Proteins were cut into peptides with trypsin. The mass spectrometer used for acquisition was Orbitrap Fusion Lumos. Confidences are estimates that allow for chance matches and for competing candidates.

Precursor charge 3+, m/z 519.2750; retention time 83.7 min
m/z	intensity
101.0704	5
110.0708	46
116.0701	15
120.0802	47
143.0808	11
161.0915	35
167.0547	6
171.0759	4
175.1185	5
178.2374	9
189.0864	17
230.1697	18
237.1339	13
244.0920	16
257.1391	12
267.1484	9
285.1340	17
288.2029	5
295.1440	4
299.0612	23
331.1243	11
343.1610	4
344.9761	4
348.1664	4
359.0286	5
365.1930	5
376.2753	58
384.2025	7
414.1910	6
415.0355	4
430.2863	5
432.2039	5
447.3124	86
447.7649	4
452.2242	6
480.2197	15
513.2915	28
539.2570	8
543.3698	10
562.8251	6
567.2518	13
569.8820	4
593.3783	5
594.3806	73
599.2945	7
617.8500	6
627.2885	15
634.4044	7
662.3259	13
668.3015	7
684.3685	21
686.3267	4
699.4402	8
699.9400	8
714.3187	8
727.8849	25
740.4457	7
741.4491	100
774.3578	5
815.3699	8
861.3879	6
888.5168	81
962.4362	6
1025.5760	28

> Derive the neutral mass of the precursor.
By the relation M = (m/z − 1.00728) × 3, M is 1554.803 Da.

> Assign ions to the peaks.
y1+ +K[TMT6plex] = 376.2753 | y2+ +A = 447.3124 | y3+ +F = 594.3806 | y4+ +F = 741.4491 | y5+ +F = 888.5168 | y6+ +H = 1025.5760 | y6++ = 513.2915 | y7++ +V = 562.8251 | y9++ +DQ = 684.3685 | y10++ +S = 727.8849 | b2+ +TS = 189.0864 | b6+ = 668.3015 | b7+ +F = 815.3699 | b8+ +F = 962.4362 | y2-NH3+ = 430.2863 | b2-H2O+ = 171.0759 | a2+ = 161.0915 | VH internal = 237.1339 | DQ internal = 244.0920 | HF-CO internal = 257.1391 | FF-CO internal = 267.1484 | HF internal = 285.1340 | FF internal = 295.1440 | SDQ internal = 331.1243 | DQV internal = 343.1610 | QVH internal = 365.1930 | VHF internal = 384.2025 | HFF internal = 432.2039 | DQVH internal = 480.2197 | Q immonium = 101.0704 | H immonium = 110.0708 | F immonium = 120.0802 | tag ion = 230.1697

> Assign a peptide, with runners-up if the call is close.
1. TSDQVHFFFAK[TMT6plex] (high, 99%)

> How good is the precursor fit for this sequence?
The m/z calculates to 519.2751, so the error is -0.1 ppm.

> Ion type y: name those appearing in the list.
y1, y2, y3, y4, y5, y6, y7, y9 and y10.